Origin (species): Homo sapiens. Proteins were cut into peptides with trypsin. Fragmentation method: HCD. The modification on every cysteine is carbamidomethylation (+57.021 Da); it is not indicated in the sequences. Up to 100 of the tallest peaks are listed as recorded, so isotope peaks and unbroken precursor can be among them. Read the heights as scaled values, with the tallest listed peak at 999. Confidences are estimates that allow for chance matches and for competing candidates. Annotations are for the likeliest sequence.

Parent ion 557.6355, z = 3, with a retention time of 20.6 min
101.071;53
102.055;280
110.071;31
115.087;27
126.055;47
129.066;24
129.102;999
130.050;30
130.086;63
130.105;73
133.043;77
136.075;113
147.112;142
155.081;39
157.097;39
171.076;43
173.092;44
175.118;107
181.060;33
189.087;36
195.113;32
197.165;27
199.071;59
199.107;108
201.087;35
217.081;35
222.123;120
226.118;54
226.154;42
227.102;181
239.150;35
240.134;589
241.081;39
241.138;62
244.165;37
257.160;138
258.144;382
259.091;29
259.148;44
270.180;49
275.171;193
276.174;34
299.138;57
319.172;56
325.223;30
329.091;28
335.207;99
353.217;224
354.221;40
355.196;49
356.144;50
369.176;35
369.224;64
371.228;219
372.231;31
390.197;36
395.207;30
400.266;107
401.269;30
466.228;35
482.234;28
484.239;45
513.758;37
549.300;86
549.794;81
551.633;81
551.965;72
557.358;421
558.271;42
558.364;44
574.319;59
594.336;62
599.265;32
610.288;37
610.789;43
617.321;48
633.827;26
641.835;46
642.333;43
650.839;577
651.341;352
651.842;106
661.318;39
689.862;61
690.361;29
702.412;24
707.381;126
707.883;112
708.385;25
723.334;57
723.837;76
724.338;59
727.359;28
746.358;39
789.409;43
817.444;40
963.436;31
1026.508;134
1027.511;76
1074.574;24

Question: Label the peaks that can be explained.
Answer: y1-H2O (129.102), b2-H2O (240.134), y11^2 (650.839), b2 (258.144), y11^2+i (651.341), a1 (102.055), b3-H2O (353.217), b3 (371.228), y2 (275.171), internal-PE (227.102), y1 (147.112), y2-H2O (257.160), y12^2 (707.381), y12^2+i (707.883), internal-PE-CO (199.107), y11^2+2i (651.842), b9^2 (549.300), parent-H2O^3 (551.633), y1-H2O+i (130.105), parent-H2O^3+i (551.965), y1-NH3 (130.086), b2-H2O+i (241.138), b12-H2O^2 (689.862), y5 (574.319), imm Q (101.071), internal-PEE (356.144), y11-H2O^2 (641.835), internal-PEEK (484.239), b2+i (259.148), y11-H2O^2+i (642.333), y7 (817.444), b3-H2O+i (354.221), internal-EE-H2O (241.081), y3 (390.197), y2+i (276.174), internal-PEEKD (599.265), b3+i (372.231), internal-EE (259.091), b12-H2O^2+i (690.361), internal-PEEKDK (727.359), y12^2+2i (708.385), y6 (702.412), y9 (1074.574)

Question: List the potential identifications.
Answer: EKIPEEKDKALDQK
Conf.: near certain, 99%
Other possibilities: -

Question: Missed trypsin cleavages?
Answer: Missed after K2, K7 and K9; count 3.

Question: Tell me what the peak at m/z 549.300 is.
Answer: m/z 549.300 represents b9^2, namely the first 9 residues (EKIPEEKDK), charge 2+.

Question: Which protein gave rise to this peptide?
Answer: Microtubule-associated protein 1A (MAP1A, P78559), residues 1489 to 1502.

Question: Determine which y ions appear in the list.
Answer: y1, y2, y3, y5, y6, y7, y9, y11 and y12.